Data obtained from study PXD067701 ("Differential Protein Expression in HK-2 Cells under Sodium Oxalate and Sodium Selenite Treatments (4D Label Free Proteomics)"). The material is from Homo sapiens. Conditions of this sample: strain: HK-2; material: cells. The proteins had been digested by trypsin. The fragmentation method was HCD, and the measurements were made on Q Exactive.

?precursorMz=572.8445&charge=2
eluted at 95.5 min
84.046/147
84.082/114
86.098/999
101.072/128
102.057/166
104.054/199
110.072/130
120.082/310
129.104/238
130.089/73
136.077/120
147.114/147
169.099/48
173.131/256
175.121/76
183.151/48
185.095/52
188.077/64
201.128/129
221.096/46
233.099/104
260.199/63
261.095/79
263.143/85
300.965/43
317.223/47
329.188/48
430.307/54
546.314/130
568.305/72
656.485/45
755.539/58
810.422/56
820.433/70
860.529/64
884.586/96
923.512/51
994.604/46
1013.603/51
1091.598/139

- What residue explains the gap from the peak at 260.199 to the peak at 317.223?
  They sit 57.024 apart, and that matches glycine (G) (residue mass 57.021).

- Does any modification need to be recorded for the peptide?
  The answer is no.

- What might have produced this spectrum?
  MEEVLLLGLK (99%)

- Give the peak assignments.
  147.114 [y1 +K], 260.199 [y2 +L], 317.223 [y3 +G], 430.307 [y4 +L], 656.485 [y6 +LL], 755.539 [y7 +V], 884.586 [y8 +E], 261.095 [b2 +ME], 129.104 [y1-H2O], 130.089 [y1-NH3], 233.099 [a2], 84.046 [immonium E-H2O], 84.082 [immonium K-NH3], 86.098 [immonium L/I], 102.057 [immonium E], 104.054 [immonium M]

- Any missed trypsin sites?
  There are none.

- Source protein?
  Golgi phosphoprotein 3-like (GOLPH3L, Q9H4A5), residues 49 to 58; the same sequence is also encoded elsewhere (other genes: 1).